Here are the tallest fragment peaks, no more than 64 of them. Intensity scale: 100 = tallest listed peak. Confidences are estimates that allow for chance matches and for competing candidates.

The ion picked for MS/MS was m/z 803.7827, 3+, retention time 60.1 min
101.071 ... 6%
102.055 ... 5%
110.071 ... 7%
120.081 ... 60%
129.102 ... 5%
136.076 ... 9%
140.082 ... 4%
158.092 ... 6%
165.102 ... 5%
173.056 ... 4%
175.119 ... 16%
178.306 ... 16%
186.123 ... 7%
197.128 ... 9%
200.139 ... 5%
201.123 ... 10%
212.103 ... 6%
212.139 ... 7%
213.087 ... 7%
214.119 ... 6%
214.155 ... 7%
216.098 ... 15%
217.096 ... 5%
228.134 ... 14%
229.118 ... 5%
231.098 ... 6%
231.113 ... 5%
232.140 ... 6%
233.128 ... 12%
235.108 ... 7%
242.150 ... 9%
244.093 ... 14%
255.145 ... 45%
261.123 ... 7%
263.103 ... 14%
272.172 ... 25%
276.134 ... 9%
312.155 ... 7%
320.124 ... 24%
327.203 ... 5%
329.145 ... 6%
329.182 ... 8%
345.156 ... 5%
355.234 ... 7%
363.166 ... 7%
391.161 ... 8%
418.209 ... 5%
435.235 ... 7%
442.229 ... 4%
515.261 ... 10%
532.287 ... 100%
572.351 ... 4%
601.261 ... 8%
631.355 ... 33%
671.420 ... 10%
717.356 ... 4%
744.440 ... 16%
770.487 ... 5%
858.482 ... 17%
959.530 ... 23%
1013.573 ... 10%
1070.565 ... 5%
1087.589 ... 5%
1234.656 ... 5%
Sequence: QILLITDGEVTNVDQVVQLVGR
Estimated confidence: 90%
Runners-up: none found
Modifications: none | Chemical formula: C105H181N29O35 | Error: -0.5 ppm | Matched intensity: 12% | Species: Scylla paramamosain | Stretches of unproven order: Q1-I2, L4-V13, D14-Q15, Q18-V20
Fragment assignments: 175.119: y1 | 1013.573: y9 | 671.420: y6 | 242.150: b2 | 214.155: a2 | 355.234: b3 | 232.140: y2 | 158.092: y1-NH3 | 101.071: a1 | 770.487: y7 | 102.055: E immonium | 572.351: y5
Another precursor seems to contribute: FDGALNVDLTEFQTNLVPYPR [z=3] - 263.103: b2 | 272.172: y2 | 320.124: b3 | 391.161: b4 | 435.235: y3 | 532.287: y4 | 631.355: y5 | 717.356: b7 | 744.440: y6 | 858.482: y7 | 959.530: y8 | 1087.589: y9 | 1234.656: y10

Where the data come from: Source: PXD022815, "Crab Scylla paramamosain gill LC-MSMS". The origin of the sample is Scylla paramamosain. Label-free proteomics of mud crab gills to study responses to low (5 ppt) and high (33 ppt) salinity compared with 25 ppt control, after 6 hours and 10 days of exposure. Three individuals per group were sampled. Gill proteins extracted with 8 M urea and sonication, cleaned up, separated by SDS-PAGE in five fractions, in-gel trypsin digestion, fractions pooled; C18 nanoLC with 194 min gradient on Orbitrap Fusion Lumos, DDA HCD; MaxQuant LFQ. The protein sample was treated with trypsin for digestion. Setup: Orbitrap Fusion Lumos, HCD.